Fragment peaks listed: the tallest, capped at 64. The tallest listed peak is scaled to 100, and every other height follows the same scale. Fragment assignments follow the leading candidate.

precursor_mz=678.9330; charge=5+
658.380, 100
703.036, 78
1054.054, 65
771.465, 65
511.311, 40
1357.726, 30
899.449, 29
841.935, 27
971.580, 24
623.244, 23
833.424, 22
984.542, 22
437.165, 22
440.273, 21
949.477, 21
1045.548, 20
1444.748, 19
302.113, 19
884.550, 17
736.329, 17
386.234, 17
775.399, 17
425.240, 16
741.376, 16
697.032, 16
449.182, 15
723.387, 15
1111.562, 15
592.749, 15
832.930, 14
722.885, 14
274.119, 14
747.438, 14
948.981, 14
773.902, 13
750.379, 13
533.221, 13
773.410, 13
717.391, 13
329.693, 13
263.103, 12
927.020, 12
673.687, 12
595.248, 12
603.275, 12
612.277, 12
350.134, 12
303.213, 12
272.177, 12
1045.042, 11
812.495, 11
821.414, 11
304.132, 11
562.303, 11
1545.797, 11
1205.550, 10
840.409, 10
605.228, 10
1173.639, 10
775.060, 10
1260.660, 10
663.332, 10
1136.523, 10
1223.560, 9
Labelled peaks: y5+ at 658.380, y19+++ at 703.036, y19++ at 1054.054, y6+ at 771.465, y4+ at 511.311, y12+ at 1357.726, y16++ at 899.449, y15++ at 841.935, y8+ at 971.580, b5+ at 623.244, y15-NH3++ at 833.424, b4+ at 437.165, y3+ at 440.273, y17++ isotope at 949.477, y19-NH3++ at 1045.548, y13+ at 1444.748, internal-DW at 302.113, y7+ at 884.550, b6+ at 736.329, y6++ at 386.234, y21+++ isotope at 775.399, internal-DPLV at 425.240, y20+++ at 741.376, internal-FDW at 449.182, y13++ isotope at 723.387, y20++ at 1111.562, y15-H2O++ at 832.930, y13++ at 722.885, internal-DW-CO at 274.119, y17++ at 948.981, y14++ at 773.410, y5++ at 329.693, internal-FD at 263.103, a5+ at 595.248, internal-SFD at 350.134, y2+ at 303.213, y19-H2O++ at 1045.042, b3-H2O+ at 304.132, y14+ at 1545.797, b5-H2O+ at 605.228, y10+ at 1173.639, y21+++ at 775.060, y11+ at 1260.660
Best candidate: SSFDWLTGSSTDPLVDHTSPSSDSLLFAHKR
Probability: 0.99
Modifications: none
Elemental formula: C149H224N40O51
Precursor error: +3.6 ppm
Cleavages seen: 21 of 30
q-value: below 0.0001
Protein: DNA-dependent protein kinase catalytic subunit (PRKDC, P78527)
Position in protein: 2654-2684
Neutral mass: 3389.629 Da
Order taken from the database: S1-D4, T7-S10, P13-L14, S22-D23, K30-R31

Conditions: Sample species: Homo sapiens. Peptides were generated by digestion with trypsin. Spectra were recorded on Q Exactive HF using HCD fragmentation.